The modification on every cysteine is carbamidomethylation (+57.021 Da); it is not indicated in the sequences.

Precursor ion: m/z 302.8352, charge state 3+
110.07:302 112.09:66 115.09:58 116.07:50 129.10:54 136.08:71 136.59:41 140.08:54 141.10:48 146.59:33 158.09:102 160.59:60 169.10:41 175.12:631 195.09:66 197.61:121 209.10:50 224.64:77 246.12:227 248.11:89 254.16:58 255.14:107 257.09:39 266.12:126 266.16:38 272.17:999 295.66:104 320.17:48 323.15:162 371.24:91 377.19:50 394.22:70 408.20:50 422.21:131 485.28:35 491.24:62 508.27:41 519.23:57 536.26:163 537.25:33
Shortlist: {"GAHGVNVPR": "99%"}
Modifications: none; Error: +0.7 ppm; Bonds covered: 6 of 8; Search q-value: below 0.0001; Protein's organism: Neurospora crassa
Fragment annotation: y1 = 175.12; y2 = 272.17; y2^2+ = 136.59; y3 = 371.24; y4 = 485.28; b3 = 266.12; b4 = 323.15; b5 = 422.21; b6 = 536.26; y1-NH3 = 158.09; y2-H2O = 254.16; y2-NH3 = 255.14; b3-H2O = 248.11; b6-NH3 = 519.23; a5 = 394.22; a6 = 508.27; internal HG = 195.09; internal HGVN = 408.20; immonium H = 110.07; immonium R-NH3 = 112.09

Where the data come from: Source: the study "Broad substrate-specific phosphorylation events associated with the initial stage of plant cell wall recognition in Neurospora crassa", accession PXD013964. Source species: Neurospora crassa. Experimental condition: strain: FGSC 2489; genotype: wild type; medium: Vogel's salts, pre-grown on 2% sucrose; treatment: D-galacturonic acid + L-rhamnose; dose: 1 mM each; time: 2 minute. Digestion enzyme: trypsin. Acquired on Q Exactive.